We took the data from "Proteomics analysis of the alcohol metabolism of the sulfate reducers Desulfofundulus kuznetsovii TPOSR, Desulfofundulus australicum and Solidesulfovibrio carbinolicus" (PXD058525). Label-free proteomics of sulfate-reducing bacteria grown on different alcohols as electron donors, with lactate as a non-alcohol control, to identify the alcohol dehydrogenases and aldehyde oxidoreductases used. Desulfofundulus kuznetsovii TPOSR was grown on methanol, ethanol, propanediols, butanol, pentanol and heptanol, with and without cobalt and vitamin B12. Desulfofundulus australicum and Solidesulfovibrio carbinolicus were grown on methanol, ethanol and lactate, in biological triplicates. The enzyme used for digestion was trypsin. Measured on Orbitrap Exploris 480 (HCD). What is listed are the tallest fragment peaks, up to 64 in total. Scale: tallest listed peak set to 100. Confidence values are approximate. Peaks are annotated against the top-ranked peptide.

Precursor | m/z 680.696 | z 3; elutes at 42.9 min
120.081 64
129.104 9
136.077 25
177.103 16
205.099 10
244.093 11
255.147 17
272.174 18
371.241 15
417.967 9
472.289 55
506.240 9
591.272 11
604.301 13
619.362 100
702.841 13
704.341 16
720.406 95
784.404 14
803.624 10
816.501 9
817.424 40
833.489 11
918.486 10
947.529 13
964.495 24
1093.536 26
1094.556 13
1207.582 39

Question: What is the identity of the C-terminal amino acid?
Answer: Arginine, written R.

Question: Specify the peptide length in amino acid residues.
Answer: A total of 17 residues.

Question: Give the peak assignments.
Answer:
y2	272.174
y3	371.241
y4	472.289
y5	619.362
y6	720.406
y7	833.489
y8	947.529
y15²⁺	918.486
b2	205.099
b6	704.341
b7	817.424
b8	964.495
b9	1093.536
b10	1207.582
b10²⁺	604.301
y2-NH3	255.147
b12-NH3²⁺	702.841
a2	177.103
internal EN	244.093
imm. F	120.081

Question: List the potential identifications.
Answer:
1. GFDDRLLFENLTFTVPR (confidence 99%)

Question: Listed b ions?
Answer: b2, b6, b7, b8, b9 and b10.

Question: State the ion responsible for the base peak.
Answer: m/z: 619.362 | Ion: y5 | Description: the last 5 residues (FTVPR), charge 1+

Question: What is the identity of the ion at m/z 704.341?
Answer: At m/z 704.341 the ion is b6, which denotes the first 6 residues (GFDDRL), charge 1+.

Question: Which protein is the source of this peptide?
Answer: Energy-dependent translational throttle protein EttA (ettA, A0A4P6I299, Solidesulfovibrio carbinolicus), residues 337 to 353.